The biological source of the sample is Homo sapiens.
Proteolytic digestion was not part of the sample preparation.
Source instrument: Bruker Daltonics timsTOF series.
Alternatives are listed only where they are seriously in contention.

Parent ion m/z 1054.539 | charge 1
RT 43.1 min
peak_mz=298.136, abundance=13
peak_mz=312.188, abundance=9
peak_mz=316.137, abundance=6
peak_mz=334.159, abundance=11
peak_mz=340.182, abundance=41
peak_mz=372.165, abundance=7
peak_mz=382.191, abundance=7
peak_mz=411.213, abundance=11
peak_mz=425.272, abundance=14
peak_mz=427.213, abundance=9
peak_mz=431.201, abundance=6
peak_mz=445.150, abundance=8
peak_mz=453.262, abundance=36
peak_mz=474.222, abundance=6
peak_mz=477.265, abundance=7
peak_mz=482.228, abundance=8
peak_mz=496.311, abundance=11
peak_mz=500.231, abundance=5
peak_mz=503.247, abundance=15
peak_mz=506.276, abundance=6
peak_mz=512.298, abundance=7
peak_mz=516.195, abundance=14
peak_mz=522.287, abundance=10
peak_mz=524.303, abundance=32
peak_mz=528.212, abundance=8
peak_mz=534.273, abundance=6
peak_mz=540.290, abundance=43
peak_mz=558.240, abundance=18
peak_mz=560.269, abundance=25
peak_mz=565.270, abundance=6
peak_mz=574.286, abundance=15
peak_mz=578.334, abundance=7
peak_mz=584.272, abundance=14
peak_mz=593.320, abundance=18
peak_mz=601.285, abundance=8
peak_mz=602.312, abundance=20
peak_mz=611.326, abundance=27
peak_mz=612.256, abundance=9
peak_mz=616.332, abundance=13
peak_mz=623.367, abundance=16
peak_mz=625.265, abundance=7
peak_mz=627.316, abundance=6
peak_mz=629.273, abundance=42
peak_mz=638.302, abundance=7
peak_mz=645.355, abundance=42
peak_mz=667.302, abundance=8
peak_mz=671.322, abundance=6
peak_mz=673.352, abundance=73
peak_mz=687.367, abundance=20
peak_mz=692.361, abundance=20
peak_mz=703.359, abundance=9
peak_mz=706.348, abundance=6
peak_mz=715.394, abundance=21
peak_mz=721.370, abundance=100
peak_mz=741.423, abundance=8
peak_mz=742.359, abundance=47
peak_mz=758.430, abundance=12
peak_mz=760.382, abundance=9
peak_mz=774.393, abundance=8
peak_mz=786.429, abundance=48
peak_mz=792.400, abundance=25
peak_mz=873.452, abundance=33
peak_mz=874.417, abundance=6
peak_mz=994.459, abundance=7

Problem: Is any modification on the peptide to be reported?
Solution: No modification to report.

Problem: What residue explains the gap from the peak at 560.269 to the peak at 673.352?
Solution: A gap of 113.083 fits leucine or isoleucine (L/I), residue mass 113.084.

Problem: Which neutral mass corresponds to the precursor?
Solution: By the relation M = (m/z − 1.00728) × 1, M is 1053.532 Da.

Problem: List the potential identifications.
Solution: YVAPEILSY
Assignment confidence: 99%

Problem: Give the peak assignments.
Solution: 382.191 [y3]; 721.370 [y6]; 792.400 [y7]; 560.269 [b5]; 673.352 [b6]; 786.429 [b7]; 873.452 [b8]; 477.265 [y4-H2O]; 703.359 [y6-H2O]; 774.393 [y7-H2O]; 645.355 [a6]; 758.430 [a7]; 298.136 [int. APE]; 340.182 [int. PEI]; 411.213 [int. APEI]; 453.262 [int. PEIL]; 540.290 [int. PEILS]

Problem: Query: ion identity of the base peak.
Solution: That's y6 at m/z 721.370, in other words the last 6 residues (PEILSY), charge 1+.

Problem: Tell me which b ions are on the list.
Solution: b5, b6, b7 and b8.

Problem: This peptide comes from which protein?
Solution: Serine/threonine-protein kinase 17A (STK17A, Q9UEE5), residues 229 to 237.

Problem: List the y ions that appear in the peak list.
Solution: y3, y6 and y7.